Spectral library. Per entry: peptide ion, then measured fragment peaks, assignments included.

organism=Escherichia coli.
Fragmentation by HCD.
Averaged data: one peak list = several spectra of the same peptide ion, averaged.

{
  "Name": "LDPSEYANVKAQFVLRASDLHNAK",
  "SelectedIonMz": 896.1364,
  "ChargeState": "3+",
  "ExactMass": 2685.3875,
  "MZ": [187.144,201.123,206.100,215.139,229.118,240.098,246.182,251.122,257.125,258.108,276.135,279.116,296.121,314.135,332.194,357.177,369.140,386.167,393.250,407.175,440.213,468.212,535.231,551.247,582.338,646.829,662.879,663.374,664.265,682.360,696.360,720.885,732.373,747.719,760.412,760.903,761.434,768.918,769.414,777.405,782.413,785.425,788.079,797.424,804.438,804.935,814.430,818.406,820.101,846.458,849.480,854.963,855.456,858.451,861.419,870.376,889.473,890.468,911.503,911.997,919.448,938.987,953.515,956.029,956.536,962.027,962.524,974.534,985.397,991.553,1011.569,1012.057,1028.538,1032.533,1064.562,1073.086,1076.088,1076.578,1132.102,1137.607,1140.610,1155.631,1156.607,1163.578,1181.125,1181.629,1229.665,1230.151,1283.731,1319.670,1324.755,1325.740,1406.696,1440.768,1536.833,1537.822,1608.869,1709.904],
  "h": [10,14,8,15,9,19,8,42,14,16,16,20,8,11,12,9,15,9,10,24,10,9,13,11,16,10,18,47,14,9,10,20,9,11,15,9,8,38,100,8,11,11,8,10,18,32,23,11,81,9,17,33,85,11,9,11,10,11,16,38,24,12,12,16,21,32,88,10,9,20,13,43,40,15,12,23,9,28,15,11,16,9,9,33,11,20,13,20,17,14,8,24,13,12,23,54,9,15],
  "label": ["","a2","","","b2","","","","","","","","","","y3","","","","","","","","","","y5","","","","","","","","b13²⁺","","","","","","","","","y14²⁺","","","","","","","y22³⁺","","y15²⁺","","","y23³⁺","","","","precursor-NH3³⁺","","","","","","y17²⁺","y17²⁺+i","","","","","y18²⁺","","","","","y19-NH3²⁺","y19²⁺","","","","y20²⁺","","","","","y21²⁺","y21²⁺+i","y22²⁺","y22²⁺+i","","","","","","","","","",""]
}
Confidence: 99%

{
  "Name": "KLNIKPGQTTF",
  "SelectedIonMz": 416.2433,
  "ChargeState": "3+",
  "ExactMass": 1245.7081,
  "MZ": [101.071,101.108,103.054,110.072,120.081,129.102,130.086,131.049,136.076,139.086,143.118,145.061,147.113,149.060,155.081,158.092,159.092,164.082,166.086,170.060,170.092,171.113,172.108,173.128,175.120,185.092,185.128,187.144,197.165,199.107,200.139,201.123,215.139,218.095,224.176,225.159,226.119,242.186,243.133,244.131,244.165,246.182,255.145,261.156,267.134,283.140,288.203,311.207,339.202,341.219,344.976,345.977,346.974,349.538,356.230,366.175,374.212,376.246,384.185,384.758,398.165,398.255,399.234,407.707,423.249,424.297,431.761,434.046,441.318,452.286,467.225,468.286,469.314,473.279,476.802,481.792,494.269,510.307,512.283,523.312,527.326,530.327,531.317,532.316,575.292,588.353,589.229,589.347,595.316,597.408,603.338,613.328,614.305,629.401,688.380,698.455,702.372,717.391,719.345,733.421],
  "h": [5,4,3,4,100,64,4,2,7,2,2,2,7,2,3,2,3,2,65,2,2,2,6,2,10,3,3,2,6,3,4,2,5,2,2,2,3,5,2,2,6,2,2,2,5,12,3,2,6,2,5,15,5,2,5,7,2,2,2,6,4,2,2,3,2,3,4,2,9,7,2,2,11,3,2,5,2,3,3,3,2,4,2,3,10,7,4,2,3,4,2,6,2,2,3,2,2,3,2,2],
  "label": ["Q immonium","a1","","","F immonium","","","","","","","","","","","","","","y1","","","","","","","","","","","","","","","","b2-H2O","b2-NH3","","b2","","","","","","","y2","int. PGQ","","","b3-NH3","int. LNI","","","","","b3","","","b7²⁺","int. PGQT","","","","","","","","b8-NH3²⁺","","a4","b4-NH3","","","b4","","","b9-H2O²⁺","y9-H2O²⁺","","","","","","","b10-H2O²⁺","","","","","","b5","","","","","","","","","",""]
}
Confidence: 99%

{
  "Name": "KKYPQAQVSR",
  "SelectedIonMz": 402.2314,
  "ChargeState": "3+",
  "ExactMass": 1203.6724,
  "MZ": [84.045,84.081,86.097,87.056,88.040,89.072,101.071,101.108,102.055,110.072,112.087,115.087,116.071,120.081,127.087,129.066,129.102,130.087,136.076,141.066,141.102,143.118,147.113,155.082,157.134,158.093,159.077,169.097,175.119,183.077,183.113,186.124,187.072,200.140,226.119,236.137,236.650,240.171,245.124,245.164,246.155,247.144,257.197,259.160,261.124,262.151,267.674,272.170,274.155,279.161,292.166,294.679,295.104,297.156,300.679,306.164,309.192,314.676,320.161,327.684,336.198,341.683,343.210,344.193,344.711,350.195,358.708,361.220,367.222,376.191,384.704,385.205,388.211,390.881,393.218,396.556,417.214,420.261,445.288,469.245,471.267,472.251,474.750,481.242,486.271,489.278,514.266,525.278,531.292,538.793,543.290,545.288,560.315,574.331,585.305,628.341,654.321,671.347,688.373,785.425],
  "h": [36,100,44,2,2,2,22,4,13,18,4,11,3,8,2,2,82,5,23,2,4,4,6,2,5,6,4,3,33,3,6,3,5,3,12,9,12,6,7,3,2,7,2,15,3,31,7,3,2,3,8,4,6,4,9,3,3,10,3,13,7,4,3,3,3,8,6,58,3,4,9,13,4,8,14,8,3,7,6,3,6,27,3,10,4,46,12,4,10,4,11,12,55,5,4,3,6,9,7,7],
  "label": ["Q-NH3 immonium","K-NH3 immonium","","","","","Q immonium","a1","","","R-NH3 immonium","","","","","","b2²⁺","","Y immonium","","","","","","","y1-NH3","","","y1","","","","","","int. PQ","y4-H2O²⁺","","b2-NH3","y2-NH3","","","","b2","b4²⁺","int. YP","y2","","","","","int. KY","","","int. PQA","","","","b5-NH3²⁺","","","","","y3-H2O","y3-NH3","","b6-NH3²⁺","b6²⁺","y3","","","y7-NH3²⁺","","","","y7²⁺","precursor-NH3³⁺","","b3","","","y4-H2O","y4-NH3","y8²⁺","","","y4","","","","y9²⁺","y5-NH3","","y5","","","b5-NH3","","y6-NH3","y6","y7"]
}
Confidence: 99%

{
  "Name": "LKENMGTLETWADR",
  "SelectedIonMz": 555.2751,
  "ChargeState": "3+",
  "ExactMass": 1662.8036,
  "MZ": [101.072,102.055,104.053,110.072,112.076,116.071,120.081,129.066,129.102,130.065,130.086,134.993,136.076,141.066,143.118,147.113,155.081,158.093,159.077,159.092,167.081,169.061,169.097,169.134,171.113,173.092,173.129,175.119,183.077,185.165,186.123,187.071,187.108,187.145,197.128,198.088,199.181,201.087,201.122,204.135,213.087,215.139,221.128,224.139,234.146,242.151,243.135,244.093,249.160,251.151,258.148,260.138,260.198,265.621,276.156,290.147,347.229,351.204,361.182,421.235,425.213,439.268,545.799,547.260,604.337,648.309,724.347,725.363,751.394,756.374,759.336,774.380,775.398,777.350,778.363,794.383,852.444,887.461,890.444],
  "h": [8,39,7,18,4,3,36,5,63,5,22,11,35,12,4,34,8,6,100,29,6,7,4,5,7,9,5,41,7,8,6,94,4,9,10,3,46,19,8,5,9,10,3,6,6,4,7,22,8,4,10,4,4,5,11,5,3,3,27,6,7,7,20,29,11,35,20,3,8,8,13,12,4,24,7,67,19,5,5],
  "label": ["","E immonium","M immonium","","","","","","","","","","","","","","","y1-NH3","","W immonium","","","","","","","","y1","","","b3²⁺","","","","","","","","","","","","","","","","b4²⁺","","","","","","","y4-NH3²⁺","","y2","","","y3","","","","","y4","","y5","","","","b7-H2O","y6-H2O","b7","","y6","y6+i","","","b8","y7"]
}
Confidence: 99%